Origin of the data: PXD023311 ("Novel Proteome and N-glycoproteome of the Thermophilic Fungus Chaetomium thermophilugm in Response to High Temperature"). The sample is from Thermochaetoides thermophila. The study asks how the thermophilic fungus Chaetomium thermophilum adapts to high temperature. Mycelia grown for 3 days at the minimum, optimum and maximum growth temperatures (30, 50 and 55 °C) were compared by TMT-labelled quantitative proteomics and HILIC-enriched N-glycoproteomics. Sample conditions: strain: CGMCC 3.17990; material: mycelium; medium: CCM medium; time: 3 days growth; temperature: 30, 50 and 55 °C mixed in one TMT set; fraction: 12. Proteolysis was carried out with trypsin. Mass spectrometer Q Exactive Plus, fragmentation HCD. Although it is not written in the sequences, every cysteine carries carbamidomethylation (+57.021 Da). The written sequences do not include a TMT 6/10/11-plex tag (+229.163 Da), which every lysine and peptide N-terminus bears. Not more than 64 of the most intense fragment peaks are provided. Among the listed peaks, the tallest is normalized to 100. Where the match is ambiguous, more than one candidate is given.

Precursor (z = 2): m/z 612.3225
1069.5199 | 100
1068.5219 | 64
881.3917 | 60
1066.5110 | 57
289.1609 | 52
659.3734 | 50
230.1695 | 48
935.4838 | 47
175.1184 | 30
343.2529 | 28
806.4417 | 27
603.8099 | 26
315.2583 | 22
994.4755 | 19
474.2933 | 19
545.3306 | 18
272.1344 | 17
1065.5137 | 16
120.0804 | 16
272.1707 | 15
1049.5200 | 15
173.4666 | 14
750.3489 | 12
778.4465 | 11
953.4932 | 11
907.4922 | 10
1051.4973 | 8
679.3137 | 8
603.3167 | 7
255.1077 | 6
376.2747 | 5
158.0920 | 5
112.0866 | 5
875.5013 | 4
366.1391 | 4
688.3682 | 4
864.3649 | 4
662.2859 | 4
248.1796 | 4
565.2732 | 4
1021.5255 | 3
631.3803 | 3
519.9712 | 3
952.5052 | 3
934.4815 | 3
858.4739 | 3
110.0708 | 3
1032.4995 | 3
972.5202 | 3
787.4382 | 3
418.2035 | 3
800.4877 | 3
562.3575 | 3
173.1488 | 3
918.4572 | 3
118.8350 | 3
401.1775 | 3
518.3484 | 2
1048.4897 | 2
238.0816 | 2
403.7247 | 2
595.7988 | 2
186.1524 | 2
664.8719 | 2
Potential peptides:
* IMANFENR	confident, 99%
Modified residues: only the fixed ones; Precursor mass error: -2.2 ppm; Intensity explained: 60%; Bonds covered: 7 of 7; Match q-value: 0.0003; Protein's organism: Chaetomium thermophilum; Measured neutral mass: 1222.630 Da; Residues the ladder does not order: none
Peak identities: {"y1": 175.1184, "y2": 289.1609, "y3": 418.2035, "y4": 565.2732, "y5": 679.3137, "y6": 750.3489, "y7": 881.3917, "b1": 343.2529, "b2": 474.2933, "b3": 545.3306, "b4": 659.3734, "b5": 806.4417, "b6": 935.4838, "b7": 1049.5200, "y1-NH3": 158.0920, "y2-NH3": 272.1344, "y3-NH3": 401.1775, "y5-NH3": 662.2859, "y7-NH3": 864.3649, "b6-NH3": 918.4572, "b7-NH3": 1032.4995, "a1": 315.2583, "a4": 631.3803, "a5": 778.4465, "a6": 907.4922, "a7": 1021.5255, "parent-H2O++": 603.3167, "parent-NH3++": 603.8099, "immonium R-NH3": 112.0866, "immonium F": 120.0804, "whole tag": 230.1695}